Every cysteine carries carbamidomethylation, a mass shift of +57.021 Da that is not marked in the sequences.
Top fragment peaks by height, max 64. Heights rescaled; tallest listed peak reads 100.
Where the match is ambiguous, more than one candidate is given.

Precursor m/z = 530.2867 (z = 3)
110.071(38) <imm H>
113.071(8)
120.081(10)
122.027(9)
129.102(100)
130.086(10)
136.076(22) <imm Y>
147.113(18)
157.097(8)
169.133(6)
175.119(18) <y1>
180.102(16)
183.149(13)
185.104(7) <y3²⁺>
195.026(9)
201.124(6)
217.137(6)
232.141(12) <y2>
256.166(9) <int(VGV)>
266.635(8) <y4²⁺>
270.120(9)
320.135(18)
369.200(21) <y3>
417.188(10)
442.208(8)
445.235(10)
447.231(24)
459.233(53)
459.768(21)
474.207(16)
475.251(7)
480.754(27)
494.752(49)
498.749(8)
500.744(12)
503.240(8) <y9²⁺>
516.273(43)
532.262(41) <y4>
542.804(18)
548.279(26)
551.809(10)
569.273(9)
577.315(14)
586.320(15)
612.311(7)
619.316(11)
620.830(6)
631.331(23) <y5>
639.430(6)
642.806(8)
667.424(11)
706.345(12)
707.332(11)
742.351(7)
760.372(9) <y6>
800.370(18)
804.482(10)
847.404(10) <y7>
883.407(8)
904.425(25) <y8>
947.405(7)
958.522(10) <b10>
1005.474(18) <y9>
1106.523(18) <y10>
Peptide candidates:
- KVGVVTTGSEVYHGR - very strong
Monoisotopic mass: 1587.8369 Da; Matched intensity: 28%; Bond coverage: 10 of 14; Observed mass: 1587.838 Da; Residues the ladder does not order: K1-V5

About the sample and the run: Digestion protease: trypsin. Fragmentation was carried out by HCD, with Orbitrap Exploris 480 as the instrument.